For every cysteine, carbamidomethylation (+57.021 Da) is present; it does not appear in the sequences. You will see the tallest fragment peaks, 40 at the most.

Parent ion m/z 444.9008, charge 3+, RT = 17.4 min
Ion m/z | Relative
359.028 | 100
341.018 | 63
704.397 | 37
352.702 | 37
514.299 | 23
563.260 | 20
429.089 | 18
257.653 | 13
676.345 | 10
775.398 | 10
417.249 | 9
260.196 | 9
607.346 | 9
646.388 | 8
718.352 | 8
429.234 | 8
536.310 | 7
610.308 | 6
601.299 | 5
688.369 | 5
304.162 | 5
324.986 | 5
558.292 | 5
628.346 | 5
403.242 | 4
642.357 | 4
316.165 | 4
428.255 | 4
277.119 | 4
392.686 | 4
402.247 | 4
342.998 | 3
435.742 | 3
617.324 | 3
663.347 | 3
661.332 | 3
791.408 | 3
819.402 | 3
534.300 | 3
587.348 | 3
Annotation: y2 (304.162); y3 (417.249); y4 (514.299); y4(2+) (257.653); y10(2+) (610.308); b5 (661.332); b6 (718.352); b7 (819.402); y10-H2O(2+) (601.299); a7 (791.408)
Rank 1: IDRFEGTPLER (confidence 99%)
Formula: C58H93N17O19 | Monoisotopic mass: 1331.6834 Da | Intensity explained: 16% | Bond coverage: 6 of 10 | Source protein: 7,8-dihydro-8-oxoguanine-triphosphatase (BHS09_19330, A0AAE6G7P1) | Position in protein: 95-105

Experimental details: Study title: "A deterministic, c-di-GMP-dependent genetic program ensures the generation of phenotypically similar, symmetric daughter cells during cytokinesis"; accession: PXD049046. The analysed material came from Myxococcus xanthus. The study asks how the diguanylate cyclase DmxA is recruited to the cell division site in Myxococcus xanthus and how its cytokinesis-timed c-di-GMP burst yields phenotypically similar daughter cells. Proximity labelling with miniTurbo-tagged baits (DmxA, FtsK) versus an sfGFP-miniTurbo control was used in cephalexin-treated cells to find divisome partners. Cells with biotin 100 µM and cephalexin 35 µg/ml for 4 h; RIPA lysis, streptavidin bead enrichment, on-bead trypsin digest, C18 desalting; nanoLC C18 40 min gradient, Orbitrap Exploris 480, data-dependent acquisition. The sample: material: cells; treatment: biotin 100 µM and cephalexin 35 µg/ml; time: 4 h; medium: 1% CTT liquid medium; extract: streptavidin enrichment of biotinylated proteins, on-bead tryptic digest. Peptides were produced with trypsin as the protease. Mass spectrometer Orbitrap Exploris 480, fragmentation HCD.